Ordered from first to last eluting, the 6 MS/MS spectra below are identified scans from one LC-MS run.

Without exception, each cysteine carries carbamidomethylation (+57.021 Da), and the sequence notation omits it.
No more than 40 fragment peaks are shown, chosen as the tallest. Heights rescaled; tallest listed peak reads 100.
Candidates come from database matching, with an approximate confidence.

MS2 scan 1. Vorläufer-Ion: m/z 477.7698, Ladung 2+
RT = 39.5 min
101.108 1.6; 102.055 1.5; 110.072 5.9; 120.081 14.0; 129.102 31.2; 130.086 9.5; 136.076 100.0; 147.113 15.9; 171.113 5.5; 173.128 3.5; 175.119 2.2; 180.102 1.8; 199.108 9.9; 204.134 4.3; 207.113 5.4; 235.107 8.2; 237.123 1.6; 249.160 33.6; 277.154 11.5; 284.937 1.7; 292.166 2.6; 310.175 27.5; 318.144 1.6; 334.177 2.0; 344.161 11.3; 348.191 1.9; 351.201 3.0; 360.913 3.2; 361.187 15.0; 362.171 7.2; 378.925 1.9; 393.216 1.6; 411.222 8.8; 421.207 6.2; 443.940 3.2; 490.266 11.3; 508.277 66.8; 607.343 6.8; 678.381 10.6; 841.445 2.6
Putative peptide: IYAVPTYK, confident
Error: +3.0 ppm
Share of listed intensity explained: 85%
Matched peaks:
147.113	y1
310.175	y2
411.222	y3
508.277	y4
607.343	y5
678.381	y6
841.445	y7
277.154	b2
348.191	b3
129.102	y1-H2O
130.086	y1-NH3
292.166	y2-H2O
393.216	y3-H2O
490.266	y4-H2O
249.160	a2
171.113	AV internal
199.108	PT internal
207.113	YA-CO internal
235.107	YA internal
334.177	YAV internal
344.161	PTY-H2O internal
362.171	PTY internal
101.108	K immonium
136.076	Y immonium

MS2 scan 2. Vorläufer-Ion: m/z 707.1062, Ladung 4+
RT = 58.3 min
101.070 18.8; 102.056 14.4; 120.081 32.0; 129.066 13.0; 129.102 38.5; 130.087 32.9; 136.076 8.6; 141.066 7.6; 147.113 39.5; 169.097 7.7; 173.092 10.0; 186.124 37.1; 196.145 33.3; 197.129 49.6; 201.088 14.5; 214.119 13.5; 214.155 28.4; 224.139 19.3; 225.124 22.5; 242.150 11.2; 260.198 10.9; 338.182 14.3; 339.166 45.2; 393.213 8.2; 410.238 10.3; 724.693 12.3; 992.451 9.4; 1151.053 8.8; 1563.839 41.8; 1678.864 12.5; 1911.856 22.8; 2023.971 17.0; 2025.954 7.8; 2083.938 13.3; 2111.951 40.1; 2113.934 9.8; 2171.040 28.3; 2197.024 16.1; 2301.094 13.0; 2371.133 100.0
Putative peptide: QLNVAEFTEDDIRYREEISEQIK, fairly confident
Error: +2.7 ppm
Share of listed intensity explained: 66%
Protein: Formate acetyltransferase (pflB, A0AAE6IX37)
Protein positions: 198-220
Matched peaks:
147.113	y1
260.198	y2
1563.839	y12
1678.864	y13
2023.971	y16
2171.040	y17
2371.133	y19
242.150	b2
129.102	y1-H2O
130.087	y1-NH3
224.139	b2-H2O
225.124	b2-NH3
338.182	b3-H2O
339.166	b3-NH3
101.070	a1
214.155	a2
186.124	NV-CO internal
214.119	NV internal
102.056	E immonium
120.081	F immonium
136.076	Y immonium

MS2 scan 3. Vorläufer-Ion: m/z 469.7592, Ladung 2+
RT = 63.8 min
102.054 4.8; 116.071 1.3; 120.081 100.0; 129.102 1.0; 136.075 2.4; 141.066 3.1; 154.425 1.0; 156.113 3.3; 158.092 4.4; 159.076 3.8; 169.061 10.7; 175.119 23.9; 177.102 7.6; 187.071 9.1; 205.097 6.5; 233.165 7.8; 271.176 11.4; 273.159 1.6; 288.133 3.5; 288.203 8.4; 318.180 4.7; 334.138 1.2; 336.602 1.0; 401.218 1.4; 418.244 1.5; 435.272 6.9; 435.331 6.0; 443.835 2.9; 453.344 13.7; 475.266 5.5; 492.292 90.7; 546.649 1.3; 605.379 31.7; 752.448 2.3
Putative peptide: EGFLGFIR, confident
Error: +1.8 ppm
Share of listed intensity explained: 87%
Matched peaks:
175.119	y1
288.203	y2
435.272	y3
492.292	y4
605.379	y5
752.448	y6
187.071	b2
334.138	b3
158.092	y1-NH3
271.176	y2-NH3
418.244	y3-NH3
475.266	y4-NH3
169.061	b2-H2O
102.054	a1
159.076	a2
177.102	GF-CO internal
205.097	GF internal
318.180	GFL internal
120.081	F immonium

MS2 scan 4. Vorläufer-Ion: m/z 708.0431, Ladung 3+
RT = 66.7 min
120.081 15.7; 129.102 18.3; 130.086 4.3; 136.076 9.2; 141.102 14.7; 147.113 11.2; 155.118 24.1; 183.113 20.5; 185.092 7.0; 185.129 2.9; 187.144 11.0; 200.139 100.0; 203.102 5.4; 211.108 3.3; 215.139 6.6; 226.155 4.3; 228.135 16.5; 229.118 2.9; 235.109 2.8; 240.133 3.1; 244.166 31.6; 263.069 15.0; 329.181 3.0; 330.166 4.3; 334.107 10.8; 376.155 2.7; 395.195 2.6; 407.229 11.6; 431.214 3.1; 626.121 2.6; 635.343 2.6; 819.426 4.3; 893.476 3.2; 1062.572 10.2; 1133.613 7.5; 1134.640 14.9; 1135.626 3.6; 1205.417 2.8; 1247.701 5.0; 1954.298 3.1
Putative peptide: NITTIDM(+15.99)ALAGLEKVEYPK, fairly confident
Error: +2.2 ppm
Share of listed intensity explained: 71%
Matched peaks:
147.113	y1
244.166	y2
407.229	y3
635.343	y5
1062.572	y9
1133.613	y10
228.135	b2
329.181	b3
129.102	y1-H2O
130.086	y1-NH3
226.155	y2-H2O
211.108	b2-NH3
200.139	a2
185.092	TT-H2O internal
185.129	AL internal
187.144	IT-CO internal
203.102	TT internal
215.139	IT internal
229.118	ID internal
263.069	DM(+15.99) internal
330.166	TID internal
334.107	DM(+15.99)A internal
376.155	IDM(+15.99) internal
431.214	TTID internal
136.076	Y immonium

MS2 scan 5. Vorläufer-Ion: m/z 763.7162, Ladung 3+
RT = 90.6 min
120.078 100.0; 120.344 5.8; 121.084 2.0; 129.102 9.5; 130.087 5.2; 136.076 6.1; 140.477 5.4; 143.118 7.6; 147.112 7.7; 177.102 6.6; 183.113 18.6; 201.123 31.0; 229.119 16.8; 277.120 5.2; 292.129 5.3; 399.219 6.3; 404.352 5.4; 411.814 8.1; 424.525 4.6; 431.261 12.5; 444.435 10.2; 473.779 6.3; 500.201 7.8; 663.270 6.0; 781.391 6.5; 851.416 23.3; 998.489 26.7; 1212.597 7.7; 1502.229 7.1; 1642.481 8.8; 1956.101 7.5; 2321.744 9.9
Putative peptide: EVSSDYLGILDVFSGFEGNLK, fairly confident
Error: +2.4 ppm
Share of listed intensity explained: 68%
Protein: Chemotaxis protein CheA (cheA, A0A0B7GWL2)
Protein positions: 405-425
Matched peaks:
147.112	y1
431.261	y4
851.416	y8
998.489	y9
1212.597	y11
229.119	b2
129.102	y1-H2O
130.087	y1-NH3
500.201	b5-H2O
663.270	b6-H2O
201.123	a2
277.120	FE internal
292.129	FSG internal
120.078	F immonium
136.076	Y immonium

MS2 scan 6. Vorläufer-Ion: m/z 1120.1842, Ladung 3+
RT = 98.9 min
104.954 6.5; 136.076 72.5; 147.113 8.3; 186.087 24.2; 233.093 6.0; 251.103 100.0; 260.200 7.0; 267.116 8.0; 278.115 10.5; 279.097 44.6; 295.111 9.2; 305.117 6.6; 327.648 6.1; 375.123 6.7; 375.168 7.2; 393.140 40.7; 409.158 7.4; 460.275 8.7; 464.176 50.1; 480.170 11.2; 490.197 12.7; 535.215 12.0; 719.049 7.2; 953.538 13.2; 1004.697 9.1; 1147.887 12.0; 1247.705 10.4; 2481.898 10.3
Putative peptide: DYNAAYDSNYMYLCTVYEGIHELIAELK, fairly confident
Error: +2.9 ppm
Share of listed intensity explained: 78%
Protein: phosphoglycolate phosphatase (FUT82_07355, A0A0B7GTT1)
Protein positions: 74-101
Matched peaks:
147.113	y1
260.200	y2
460.275	y4
279.097	b2
393.140	b3
464.176	b4
535.215	b5
251.103	a2
186.087	NA internal
267.116	YM-CO internal
278.115	YN internal
295.111	YM internal
375.168	LCT internal
480.170	YDSN internal
136.076	Y immonium

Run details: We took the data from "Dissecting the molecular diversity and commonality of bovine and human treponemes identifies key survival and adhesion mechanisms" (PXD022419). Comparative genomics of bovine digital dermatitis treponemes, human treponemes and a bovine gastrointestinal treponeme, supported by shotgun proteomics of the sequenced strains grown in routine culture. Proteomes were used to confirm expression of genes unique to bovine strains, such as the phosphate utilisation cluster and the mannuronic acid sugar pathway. enzyme=trypsin. Instrument used: Q Exactive.